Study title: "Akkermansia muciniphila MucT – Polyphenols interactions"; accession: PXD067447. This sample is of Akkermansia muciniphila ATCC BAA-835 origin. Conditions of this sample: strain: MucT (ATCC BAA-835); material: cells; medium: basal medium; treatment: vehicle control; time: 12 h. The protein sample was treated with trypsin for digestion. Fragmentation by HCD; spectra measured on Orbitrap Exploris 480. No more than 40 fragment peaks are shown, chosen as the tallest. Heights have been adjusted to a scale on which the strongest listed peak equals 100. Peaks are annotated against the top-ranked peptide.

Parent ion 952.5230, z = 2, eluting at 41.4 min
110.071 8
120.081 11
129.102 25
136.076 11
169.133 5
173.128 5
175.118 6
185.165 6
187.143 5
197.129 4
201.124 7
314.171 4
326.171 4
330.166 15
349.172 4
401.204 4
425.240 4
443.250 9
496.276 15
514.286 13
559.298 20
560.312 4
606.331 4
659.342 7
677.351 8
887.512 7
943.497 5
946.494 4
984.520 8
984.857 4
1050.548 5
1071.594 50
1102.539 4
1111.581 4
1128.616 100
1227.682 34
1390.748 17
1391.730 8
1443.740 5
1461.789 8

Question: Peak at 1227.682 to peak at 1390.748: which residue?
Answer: Spacing 163.066 -> tyrosine (Y), residue mass 163.063.

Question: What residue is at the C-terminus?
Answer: It is arginine (R).

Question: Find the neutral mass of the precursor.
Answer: 1903.031 Da, found by subtracting 1.00728 from the m/z and multiplying the difference by 2.

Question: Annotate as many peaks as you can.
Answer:
mz,ion
175.12,y1
606.33,y5
887.51,y8
1071.59,y10
1128.62,y11
1227.68,y12
1390.75,y13
1461.79,y14
201.12,b2
330.17,b3
443.25,b4
514.29,b5
677.35,b6
1111.58,y11-NH3
425.24,b4-H2O
496.28,b5-H2O
659.34,b6-H2O
173.13,a2
314.17,ELA internal
120.08,F immonium
136.08,Y immonium

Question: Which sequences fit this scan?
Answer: SIELAYVGPSPAINAFVR
Confidence: 99%

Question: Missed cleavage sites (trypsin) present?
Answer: Missed cleavages: none.

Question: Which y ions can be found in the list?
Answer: y1, y5, y8, y10, y11, y12, y13 and y14.

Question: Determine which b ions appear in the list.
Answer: b2, b3, b4, b5 and b6.

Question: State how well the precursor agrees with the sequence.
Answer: +5.8 ppm, based on a calculated m/z of 952.5175.